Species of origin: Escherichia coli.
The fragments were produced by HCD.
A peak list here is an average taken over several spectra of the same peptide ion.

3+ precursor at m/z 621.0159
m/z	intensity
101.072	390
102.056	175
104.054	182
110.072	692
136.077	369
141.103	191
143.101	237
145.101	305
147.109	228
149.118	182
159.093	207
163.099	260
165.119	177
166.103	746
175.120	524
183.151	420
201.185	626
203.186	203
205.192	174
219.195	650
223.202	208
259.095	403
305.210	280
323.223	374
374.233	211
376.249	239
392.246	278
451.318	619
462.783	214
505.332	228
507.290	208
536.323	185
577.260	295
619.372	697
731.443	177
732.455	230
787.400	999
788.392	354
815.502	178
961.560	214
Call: (+304.21)-SINLTQLPISEADR (very strong, 99%)
Mods: an iTRAQ 8-plex tag on the N-terminus
Formula: C73[13C]7H137N22[15N]O27
Theoretical neutral mass: 1860.0259 Da
Bonds covered: 8 of 13
Protein: Hydrogenase-1 operon protein HyaF (hyaF, P19932)
Organism: Escherichia coli
Stretches of unproven order: T5-Q6, P8-I9, S10-D13
Peak annotations: 101.072 [Imm-Q] | 102.056 [Imm-E] | 175.120 [y1] | 305.210 [tag ion] | 392.246 [b1] | 505.332 [b2] | 577.260 [y5] | 619.372 [b3] | 732.455 [b4] | 787.400 [y7] | 788.392 [y7 M+1] | 815.502 [b5-H2O] | 961.560 [b6]